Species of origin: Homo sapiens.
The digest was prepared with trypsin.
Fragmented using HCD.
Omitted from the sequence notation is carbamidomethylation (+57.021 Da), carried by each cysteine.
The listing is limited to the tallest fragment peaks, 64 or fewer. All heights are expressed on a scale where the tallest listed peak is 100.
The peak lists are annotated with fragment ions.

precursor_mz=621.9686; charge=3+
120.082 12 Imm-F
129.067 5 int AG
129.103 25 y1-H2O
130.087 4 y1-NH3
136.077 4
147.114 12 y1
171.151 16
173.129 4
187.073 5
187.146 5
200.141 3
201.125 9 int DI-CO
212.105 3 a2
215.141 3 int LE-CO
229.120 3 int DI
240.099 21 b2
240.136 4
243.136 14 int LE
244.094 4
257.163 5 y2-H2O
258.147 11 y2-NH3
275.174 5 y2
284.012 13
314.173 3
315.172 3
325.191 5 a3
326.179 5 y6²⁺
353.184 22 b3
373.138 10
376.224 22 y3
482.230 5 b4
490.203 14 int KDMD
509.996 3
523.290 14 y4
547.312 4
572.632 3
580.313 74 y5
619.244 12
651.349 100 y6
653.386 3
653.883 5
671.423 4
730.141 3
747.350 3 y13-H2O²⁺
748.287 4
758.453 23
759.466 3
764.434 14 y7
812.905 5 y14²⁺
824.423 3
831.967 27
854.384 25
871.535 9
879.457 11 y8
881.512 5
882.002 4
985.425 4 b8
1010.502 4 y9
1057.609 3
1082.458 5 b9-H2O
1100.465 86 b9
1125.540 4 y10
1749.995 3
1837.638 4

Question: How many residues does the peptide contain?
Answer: Residues: 16.

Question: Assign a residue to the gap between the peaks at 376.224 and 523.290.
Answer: The separation is 147.066, consistent with phenylalanine (F) at residue mass 147.068.

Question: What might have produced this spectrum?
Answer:
- [Gln->pyro-Glu]-QQLEEKDMDIAGFTQK: secure

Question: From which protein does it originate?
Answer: Unconventional myosin-XVIIIa (MYO18A, Q92614), residues 1500 to 1515.